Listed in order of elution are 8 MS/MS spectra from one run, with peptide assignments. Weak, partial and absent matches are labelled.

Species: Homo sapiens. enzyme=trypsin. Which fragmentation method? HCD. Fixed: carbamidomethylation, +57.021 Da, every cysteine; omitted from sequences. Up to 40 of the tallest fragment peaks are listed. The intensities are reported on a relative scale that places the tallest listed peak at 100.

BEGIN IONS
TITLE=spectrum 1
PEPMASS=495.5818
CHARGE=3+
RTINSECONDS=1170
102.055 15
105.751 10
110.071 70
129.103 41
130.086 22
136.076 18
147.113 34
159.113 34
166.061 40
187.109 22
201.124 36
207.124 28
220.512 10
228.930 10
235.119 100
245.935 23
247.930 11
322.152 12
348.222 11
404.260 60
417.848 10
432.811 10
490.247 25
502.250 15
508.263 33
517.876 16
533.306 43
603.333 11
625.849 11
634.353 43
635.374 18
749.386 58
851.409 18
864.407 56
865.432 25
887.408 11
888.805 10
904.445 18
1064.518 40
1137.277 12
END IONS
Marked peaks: {"147.113": "y1", "404.260": "y3", "533.306": "y4", "634.353": "y5", "749.386": "y6", "864.407": "y7", "1064.518": "y9", "235.119": "b2", "322.152": "b3", "129.103": "y1-H2O", "130.086": "y1-NH3", "490.247": "b5-H2O", "603.333": "b6-H2O", "207.124": "a2", "159.113": "SV-CO internal", "187.109": "SV internal", "201.124": "SL internal", "102.055": "imm(E)", "110.071": "imm(H)"}
Potential peptides:
1. PHSVSLN[Deamidated]DTETRK [99%]
Mods: deamidation on N7 | Mass error: -2.1 ppm | Source protein: Vesicle-associated membrane protein-associated protein A (VAPA, Q9P0L0) | Organism: Homo sapiens | Observed mass: 1483.724 Da | Residues the ladder does not order: P1-H2, S5-L6, T11-R12

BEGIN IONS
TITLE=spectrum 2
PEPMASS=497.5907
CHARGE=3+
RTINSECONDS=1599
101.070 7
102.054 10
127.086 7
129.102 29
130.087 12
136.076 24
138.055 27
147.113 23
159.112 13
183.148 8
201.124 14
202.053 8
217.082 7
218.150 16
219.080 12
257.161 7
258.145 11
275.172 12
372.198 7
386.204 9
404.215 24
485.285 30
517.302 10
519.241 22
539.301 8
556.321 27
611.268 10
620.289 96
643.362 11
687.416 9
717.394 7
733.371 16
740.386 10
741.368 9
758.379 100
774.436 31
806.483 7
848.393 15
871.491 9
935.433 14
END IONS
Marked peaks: {"147.113": "y1", "275.172": "y2", "404.215": "y3", "519.241": "y4", "620.289": "y5", "733.371": "y6", "848.393": "y7", "935.433": "y8", "372.198": "b3", "485.285": "b4", "556.321": "b5", "758.379": "b7", "129.102": "y1-H2O", "130.087": "y1-NH3", "257.161": "y2-H2O", "258.145": "y2-NH3", "386.204": "y3-H2O", "101.070": "a1", "201.124": "SL internal", "217.082": "TD internal", "102.054": "imm(E)"}
Potential peptides:
1. QRSLASDITDEQK [90%]
Mods: none | Mass error: +8.7 ppm | Source protein: Ribosyldihydronicotinamide dehydrogenase [quinone] (NQO2, P16083) | Organism: Homo sapiens | Observed mass: 1489.750 Da | Residues the ladder does not order: Q1-S3

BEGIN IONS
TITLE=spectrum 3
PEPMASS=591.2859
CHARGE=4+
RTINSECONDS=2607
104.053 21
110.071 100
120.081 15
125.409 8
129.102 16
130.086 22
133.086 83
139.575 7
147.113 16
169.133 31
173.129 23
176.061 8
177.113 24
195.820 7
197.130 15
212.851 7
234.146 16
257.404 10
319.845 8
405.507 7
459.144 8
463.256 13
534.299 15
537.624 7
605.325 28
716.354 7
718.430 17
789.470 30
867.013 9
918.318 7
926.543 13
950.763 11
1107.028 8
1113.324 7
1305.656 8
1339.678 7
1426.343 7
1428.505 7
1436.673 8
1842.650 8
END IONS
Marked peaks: {"147.113": "y1", "234.146": "y2", "463.256": "y5", "534.299": "y6", "605.325": "y7", "197.130": "b2", "129.102": "y1-H2O", "130.086": "y1-NH3", "169.133": "a2", "104.053": "imm(M)", "110.071": "imm(H)"}
Potential peptides:
1. PVMERWETPYM[Oxidation]HALAAAASSK [55%]
2. PVM[Oxidation]ERWETPYMHALAAAASSK [35%]
Source protein: Guanidinoacetate N-methyltransferase (GAMT, Q14353) | Organism: Homo sapiens | Observed mass: 2361.114 Da

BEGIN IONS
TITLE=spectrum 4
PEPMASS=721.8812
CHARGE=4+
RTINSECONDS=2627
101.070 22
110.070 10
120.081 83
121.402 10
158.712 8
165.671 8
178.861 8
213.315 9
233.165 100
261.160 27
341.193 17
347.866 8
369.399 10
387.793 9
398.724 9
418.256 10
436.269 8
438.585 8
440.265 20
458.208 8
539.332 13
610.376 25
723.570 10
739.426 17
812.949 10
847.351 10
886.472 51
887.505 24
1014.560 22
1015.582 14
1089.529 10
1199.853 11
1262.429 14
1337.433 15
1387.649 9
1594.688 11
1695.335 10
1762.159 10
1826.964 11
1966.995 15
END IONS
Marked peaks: {"341.193": "y3", "440.265": "y4", "539.332": "y5", "610.376": "y6", "886.472": "y8", "261.160": "b2", "233.165": "a2", "101.070": "imm(Q)", "110.070": "imm(H)", "120.081": "imm(F)"}
Potential peptides:
1. FLPERASAILNRM[Oxidation]QNIQFEAVVGHK [90%]
Mods: oxidation on M13 | Mass error: -7.6 ppm | Source protein: 17-beta-hydroxysteroid dehydrogenase 13 (HSD17B13, Q7Z5P4) | Organism: Homo sapiens | Observed mass: 2883.496 Da | Residues the ladder does not order: F1-L2, P3-Q17, F18-E19, G23-K25

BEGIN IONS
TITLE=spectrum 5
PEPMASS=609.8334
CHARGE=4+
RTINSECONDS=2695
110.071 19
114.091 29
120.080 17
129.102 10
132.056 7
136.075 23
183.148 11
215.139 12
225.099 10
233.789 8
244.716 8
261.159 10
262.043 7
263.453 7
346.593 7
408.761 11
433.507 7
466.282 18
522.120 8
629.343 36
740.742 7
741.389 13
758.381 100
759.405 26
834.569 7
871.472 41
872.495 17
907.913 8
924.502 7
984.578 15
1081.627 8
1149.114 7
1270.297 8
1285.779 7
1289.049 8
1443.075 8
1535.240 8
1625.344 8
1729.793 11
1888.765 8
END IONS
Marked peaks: {"466.282": "y3", "629.343": "y4", "758.381": "y5", "871.472": "y6", "924.502": "b7", "129.102": "y1-H2O", "110.071": "imm(H)", "136.075": "imm(Y)"}
Potential peptides:
1. [Acetyl]-IRLQAYHTQTTPLIEYYRK [90%]
Mods: acetylation on the N-terminus | Mass error: +3.4 ppm | Source protein: Adenylate kinase 2, mitochondrial (AK2, P54819) | Organism: Homo sapiens | Observed mass: 2435.304 Da | Residues the ladder does not order: I1-H7, T8-L13, Y17-K19

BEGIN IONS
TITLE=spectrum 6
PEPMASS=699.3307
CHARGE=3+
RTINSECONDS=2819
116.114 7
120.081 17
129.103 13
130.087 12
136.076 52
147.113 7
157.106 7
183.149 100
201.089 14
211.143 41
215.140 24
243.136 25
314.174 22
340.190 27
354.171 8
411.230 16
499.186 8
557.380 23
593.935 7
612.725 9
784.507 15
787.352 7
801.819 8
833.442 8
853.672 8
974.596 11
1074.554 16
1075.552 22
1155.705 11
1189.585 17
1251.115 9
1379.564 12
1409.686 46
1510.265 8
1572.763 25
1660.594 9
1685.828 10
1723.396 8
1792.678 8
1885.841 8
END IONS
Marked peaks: {"147.113": "y1", "1885.841": "y15", "211.143": "b2", "340.190": "b3", "411.230": "b4", "129.103": "y1-H2O", "130.087": "y1-NH3", "183.149": "a2", "314.174": "LEA internal", "499.186": "YGYD internal", "120.081": "imm(F)", "136.076": "imm(Y)"}
Potential peptides:
1. PLEALYGYDYFARTCEK [90%]
Mods: only the fixed ones | Mass error: -0.9 ppm | Source protein: Serine hydrolase BPHL (BPHL, Q86WA6) | Organism: Homo sapiens | Observed mass: 2094.970 Da | Residues the ladder does not order: P1-L2, L5-E16

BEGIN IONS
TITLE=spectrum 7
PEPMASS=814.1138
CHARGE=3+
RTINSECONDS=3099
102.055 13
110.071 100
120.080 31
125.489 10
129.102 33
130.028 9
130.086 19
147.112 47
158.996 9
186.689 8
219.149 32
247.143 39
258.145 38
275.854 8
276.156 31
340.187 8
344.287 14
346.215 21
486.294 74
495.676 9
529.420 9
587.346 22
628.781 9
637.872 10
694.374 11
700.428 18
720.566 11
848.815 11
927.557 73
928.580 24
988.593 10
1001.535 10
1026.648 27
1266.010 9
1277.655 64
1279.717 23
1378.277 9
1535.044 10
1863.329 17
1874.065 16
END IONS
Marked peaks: {"147.112": "y1", "276.156": "y2", "486.294": "y4", "587.346": "y5", "700.428": "y6", "927.557": "y8", "247.143": "b2", "346.215": "b3", "1277.655": "b11", "129.102": "y1-H2O", "130.086": "y1-NH3", "258.145": "y2-H2O", "219.149": "a2", "340.187": "PLE internal", "102.055": "imm(E)", "110.071": "imm(H)", "120.080": "imm(F)"}
Potential peptides:
1. VFVFPRESVTDHVNLITPLEK [90%]
Mods: none | Mass error: +1.4 ppm | Source protein: Serum amyloid P-component (APCS, P02743) | Organism: Homo sapiens | Observed mass: 2439.320 Da | Residues the ladder does not order: V1-F2, F4-D11, H12-V13, N14-L15, P18-L19

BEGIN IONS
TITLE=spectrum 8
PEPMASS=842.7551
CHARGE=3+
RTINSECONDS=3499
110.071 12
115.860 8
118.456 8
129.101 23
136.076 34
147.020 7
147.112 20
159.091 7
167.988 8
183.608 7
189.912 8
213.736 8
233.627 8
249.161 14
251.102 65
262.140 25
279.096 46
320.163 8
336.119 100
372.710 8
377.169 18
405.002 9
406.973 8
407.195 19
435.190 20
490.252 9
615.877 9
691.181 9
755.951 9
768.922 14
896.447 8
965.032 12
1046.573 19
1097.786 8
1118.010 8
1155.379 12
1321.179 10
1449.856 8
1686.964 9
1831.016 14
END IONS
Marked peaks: {"147.112": "y1", "262.140": "y2", "377.169": "y3", "490.252": "y4", "279.096": "b2", "336.119": "b3", "435.190": "b4", "129.101": "y1-H2O", "251.102": "a2", "407.195": "a4", "320.163": "YGV internal", "110.071": "imm(H)", "136.076": "imm(Y)"}
Potential peptides:
1. DYGVYLEDSGHTLRGLFIIDDK [90%]
Mods: none | Mass error: -0.1 ppm | Source protein: Peroxiredoxin-4 (PRDX4, Q13162) | Organism: Homo sapiens | Observed mass: 2525.243 Da | Residues the ladder does not order: D1-Y2, Y5-I18